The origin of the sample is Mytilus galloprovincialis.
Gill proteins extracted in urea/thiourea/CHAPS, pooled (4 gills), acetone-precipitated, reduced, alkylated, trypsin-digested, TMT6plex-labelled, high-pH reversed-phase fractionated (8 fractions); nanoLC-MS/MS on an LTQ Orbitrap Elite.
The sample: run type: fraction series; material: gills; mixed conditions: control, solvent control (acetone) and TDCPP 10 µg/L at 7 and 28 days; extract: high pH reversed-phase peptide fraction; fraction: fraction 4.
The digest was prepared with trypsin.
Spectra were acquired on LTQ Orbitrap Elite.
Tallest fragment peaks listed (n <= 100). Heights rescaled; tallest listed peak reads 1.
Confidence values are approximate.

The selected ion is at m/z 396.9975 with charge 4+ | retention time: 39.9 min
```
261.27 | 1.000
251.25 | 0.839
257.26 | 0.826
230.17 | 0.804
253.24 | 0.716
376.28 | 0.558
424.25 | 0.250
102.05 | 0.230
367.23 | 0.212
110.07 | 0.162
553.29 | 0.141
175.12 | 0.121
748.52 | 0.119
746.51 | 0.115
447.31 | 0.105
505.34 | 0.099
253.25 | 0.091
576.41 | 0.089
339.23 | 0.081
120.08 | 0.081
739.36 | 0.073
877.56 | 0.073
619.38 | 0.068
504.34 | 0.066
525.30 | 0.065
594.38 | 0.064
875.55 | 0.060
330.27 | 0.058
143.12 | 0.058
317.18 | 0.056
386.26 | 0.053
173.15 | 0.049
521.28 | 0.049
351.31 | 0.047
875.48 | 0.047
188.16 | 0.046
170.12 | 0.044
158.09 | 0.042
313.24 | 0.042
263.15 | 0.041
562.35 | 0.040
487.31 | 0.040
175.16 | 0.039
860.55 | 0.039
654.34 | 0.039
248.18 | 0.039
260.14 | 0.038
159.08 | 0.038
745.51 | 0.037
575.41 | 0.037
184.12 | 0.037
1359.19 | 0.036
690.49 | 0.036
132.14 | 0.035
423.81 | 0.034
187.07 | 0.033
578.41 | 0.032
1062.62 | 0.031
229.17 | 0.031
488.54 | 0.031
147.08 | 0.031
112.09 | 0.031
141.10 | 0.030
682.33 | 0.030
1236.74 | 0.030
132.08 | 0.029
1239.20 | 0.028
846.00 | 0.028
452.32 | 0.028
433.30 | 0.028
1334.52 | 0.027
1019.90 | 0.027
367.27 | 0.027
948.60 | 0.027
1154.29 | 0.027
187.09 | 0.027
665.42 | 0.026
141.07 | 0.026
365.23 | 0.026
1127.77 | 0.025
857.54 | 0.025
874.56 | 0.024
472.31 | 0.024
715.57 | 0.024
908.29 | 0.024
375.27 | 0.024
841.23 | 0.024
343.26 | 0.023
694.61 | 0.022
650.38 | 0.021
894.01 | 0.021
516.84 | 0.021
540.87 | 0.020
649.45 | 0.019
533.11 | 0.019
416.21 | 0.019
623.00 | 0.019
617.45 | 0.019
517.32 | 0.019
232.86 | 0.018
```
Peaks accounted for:
376.28,y1
367.27,y2++
423.81,y3++
452.32,y4++
516.84,y5++
367.23,b1
184.12,b1++
424.25,b2
553.29,b3
682.33,b4
739.36,b5
339.23,a1
525.30,a3
654.34,a4
102.05,immonium E
110.07,immonium H
230.17,tag ion
Proposed sequence: [TMT6plex]-HGEEGLK[TMT6plex]K[TMT6plex] (prob. 99%)
Modifications: a TMT 6/10/11-plex tag on the N-terminus, a TMT 6/10/11-plex tag on K7 and a TMT 6/10/11-plex tag on K8 | Calculated monoisotopic mass: 1583.9604 Da | Precursor mass error: +0.3 ppm | Protein match: DnaJ homolog subfamily B member 11 (MGAL_10B002755, A0A8B6DP55) | Residues: 92-99 | Taxon: Mytilus galloprovincialis | Measured neutral mass: 1583.961 Da | Order taken from the database: none